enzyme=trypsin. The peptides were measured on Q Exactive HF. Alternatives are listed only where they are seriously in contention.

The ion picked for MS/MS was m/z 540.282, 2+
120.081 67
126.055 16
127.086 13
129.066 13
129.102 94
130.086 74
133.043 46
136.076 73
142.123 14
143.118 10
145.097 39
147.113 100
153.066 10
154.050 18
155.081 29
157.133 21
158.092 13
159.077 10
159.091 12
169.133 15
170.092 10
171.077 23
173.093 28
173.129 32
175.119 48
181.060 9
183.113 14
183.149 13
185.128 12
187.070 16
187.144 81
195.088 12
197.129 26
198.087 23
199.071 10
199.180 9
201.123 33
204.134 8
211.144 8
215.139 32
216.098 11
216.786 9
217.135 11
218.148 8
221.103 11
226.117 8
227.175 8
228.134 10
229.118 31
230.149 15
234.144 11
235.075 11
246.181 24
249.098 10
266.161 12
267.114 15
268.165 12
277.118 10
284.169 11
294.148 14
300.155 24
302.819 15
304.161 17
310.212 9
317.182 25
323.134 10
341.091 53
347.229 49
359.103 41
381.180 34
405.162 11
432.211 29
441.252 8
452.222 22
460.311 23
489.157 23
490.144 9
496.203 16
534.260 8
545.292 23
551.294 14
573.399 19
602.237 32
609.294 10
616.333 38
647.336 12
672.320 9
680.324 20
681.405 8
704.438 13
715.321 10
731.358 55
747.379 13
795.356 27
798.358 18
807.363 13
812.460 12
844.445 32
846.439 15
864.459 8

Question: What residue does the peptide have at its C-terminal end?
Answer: Lysine [K].

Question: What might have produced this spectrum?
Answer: QSC(+57.02)MLITVK, 0.99

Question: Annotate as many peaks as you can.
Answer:
129.10  y1-H2O
130.09  y1-NH3
133.04  imm C(cam)
147.11  y1
198.09  b2-H2O
199.07  b2-NH3
216.10  b2
246.18  y2
347.23  y3
359.10  b3-NH3
405.16  int. C(+57.02)ML
460.31  y4
489.16  b4-H2O
490.14  b4-NH3
573.40  y5
602.24  b5-H2O
704.44  y6
715.32  b6-H2O
864.46  y7
Probably mixed in: ATLDALDSM(+15.99)K, 2+, precursor 540.77. Ions: b2 173.09, y2 294.15, y3 381.18, y4 496.20, y5 609.29, y6 680.32, y7 795.36